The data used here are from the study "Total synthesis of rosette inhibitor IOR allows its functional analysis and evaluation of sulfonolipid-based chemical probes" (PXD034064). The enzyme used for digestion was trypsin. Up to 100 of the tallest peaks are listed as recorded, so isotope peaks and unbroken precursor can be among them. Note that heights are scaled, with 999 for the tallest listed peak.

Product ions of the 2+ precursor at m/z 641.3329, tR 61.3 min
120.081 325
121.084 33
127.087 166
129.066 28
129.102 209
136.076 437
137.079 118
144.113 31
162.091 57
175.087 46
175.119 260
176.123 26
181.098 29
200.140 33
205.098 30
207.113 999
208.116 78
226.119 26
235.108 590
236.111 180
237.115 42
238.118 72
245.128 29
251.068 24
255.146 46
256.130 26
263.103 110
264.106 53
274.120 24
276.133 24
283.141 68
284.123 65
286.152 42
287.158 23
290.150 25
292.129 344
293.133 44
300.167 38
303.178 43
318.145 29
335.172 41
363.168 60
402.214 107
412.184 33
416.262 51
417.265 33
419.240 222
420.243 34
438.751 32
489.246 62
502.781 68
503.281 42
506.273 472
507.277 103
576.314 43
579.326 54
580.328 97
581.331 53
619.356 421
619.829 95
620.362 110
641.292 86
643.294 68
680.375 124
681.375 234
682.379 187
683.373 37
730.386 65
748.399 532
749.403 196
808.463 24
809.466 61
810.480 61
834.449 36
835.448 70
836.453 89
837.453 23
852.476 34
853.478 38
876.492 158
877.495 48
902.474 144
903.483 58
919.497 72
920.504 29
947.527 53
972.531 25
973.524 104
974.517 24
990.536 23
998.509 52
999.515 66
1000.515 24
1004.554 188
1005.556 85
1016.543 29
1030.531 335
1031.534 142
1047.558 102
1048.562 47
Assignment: SFGAK[Carbamyl]EISPFR (confidence 90%)
Calculated monoisotopic mass: 1280.6513 Da
Precursor mass error: -0.1 ppm
Explained intensity: 60%
Cleavages seen: 8 of 10
Taxon: Echinicola pacifica
Identified fragments: F immonium = 120.081, F immonium M+1 = 121.084, int(GA) = 129.066, y1 = 175.119, y1 M+1 = 176.123, int(FG) = 205.098, a2 = 207.113, a2 M+1 = 208.116, b2 = 235.108, b2 M+1 = 236.111, b2 M+2 = 237.115, int(PF) = 245.128, b3-H2O = 274.120, int(FGA) = 276.133, b3 = 292.129, b3 M+1 = 293.133, int(GAK[Carbamyl]) = 300.167, a4 = 335.172, b4 = 363.168, y3-NH3 = 402.214, y3 = 419.240, y3 M+1 = 420.243, y4-NH3 = 489.246, y4 = 506.273, y4 M+1 = 507.277, y5 = 619.356, y5 M+1 = 620.362, y6-H2O = 730.386, y6 = 748.399, y6 M+1 = 749.403, y7-NH3 = 902.474, y7-NH3 M+1 = 903.483, y7 = 919.497, y7 M+1 = 920.504, y8-H2O = 972.531, y8 = 990.536, y9-NH3 = 1030.531, y9-NH3 M+1 = 1031.534, y9 = 1047.558, y9 M+1 = 1048.562